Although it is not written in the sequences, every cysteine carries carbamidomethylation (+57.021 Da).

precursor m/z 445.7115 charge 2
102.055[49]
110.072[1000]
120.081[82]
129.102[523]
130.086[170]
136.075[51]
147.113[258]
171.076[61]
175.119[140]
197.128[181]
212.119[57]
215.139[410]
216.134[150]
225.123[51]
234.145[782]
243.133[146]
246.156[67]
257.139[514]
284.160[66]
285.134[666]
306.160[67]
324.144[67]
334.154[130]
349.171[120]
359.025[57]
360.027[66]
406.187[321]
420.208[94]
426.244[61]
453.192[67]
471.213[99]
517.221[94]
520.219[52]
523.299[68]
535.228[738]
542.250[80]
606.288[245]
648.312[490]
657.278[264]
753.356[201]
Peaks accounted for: [(110.072, "immonium H"), (120.081, "immonium F"), (129.102, "y1-H2O"), (130.086, "y1-NH3"), (147.113, "y1"), (216.134, "y2-H2O"), (234.145, "y2"), (257.139, "a2"), (285.134, "b2"), (306.160, "internal FW-CO"), (334.154, "internal FW"), (349.171, "y3"), (420.208, "y4"), (471.213, "b3"), (520.219, "internal FWAD"), (542.250, "b4"), (606.288, "y5"), (657.278, "b5"), (753.356, "y6")]
Rank 1: HFWADSK [firm, 99%]
PTMs: none; Molecular formula: C42H55N11O11; Intensity explained: 62%; Bonds covered: 6 of 6; Species: Mus musculus; Residues whose order the peaks leave open: none

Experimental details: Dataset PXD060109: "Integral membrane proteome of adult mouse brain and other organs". Organism: Mus musculus. The sample: genotype: wild type; material: bladder; extract: integral membrane fraction (carbonate-extracted); time: adult. Proteolysis: trypsin.